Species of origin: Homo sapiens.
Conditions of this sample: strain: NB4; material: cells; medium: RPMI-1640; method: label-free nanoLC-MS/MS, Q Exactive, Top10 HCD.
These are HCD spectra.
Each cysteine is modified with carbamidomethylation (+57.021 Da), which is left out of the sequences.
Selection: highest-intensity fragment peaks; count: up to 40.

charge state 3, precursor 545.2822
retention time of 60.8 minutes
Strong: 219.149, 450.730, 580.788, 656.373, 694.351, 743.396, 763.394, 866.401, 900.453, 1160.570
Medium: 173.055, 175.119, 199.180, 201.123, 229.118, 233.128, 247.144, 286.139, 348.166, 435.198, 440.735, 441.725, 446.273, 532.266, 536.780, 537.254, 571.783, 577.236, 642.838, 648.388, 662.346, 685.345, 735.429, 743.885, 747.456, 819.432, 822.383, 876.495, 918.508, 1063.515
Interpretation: FVGGLPYHTTDASLR, high
Modifications: none
Calculated monoisotopic mass: 1632.8260 Da
Mass error: -0.8 ppm
Backbone bonds with an ion: 9 of 14
Order not fixed by the main ion series: G3-L5, T10-D11, A12-L14
Assigned peaks: 175.119 (y1); 201.123 (int(SL)); 219.149 (a2); 247.144 (b2); 441.725 (y8-H2O^2); 446.273 (y4); 450.730 (y8^2); 532.266 (y9^2); 571.783 (y10-H2O^2); 580.788 (y10^2); 662.346 (y6); 685.345 (y13-H2O^2); 694.351 (y13^2); 743.885 (y14^2); 763.394 (y7); 900.453 (y8); 1063.515 (y9); 1160.570 (y10)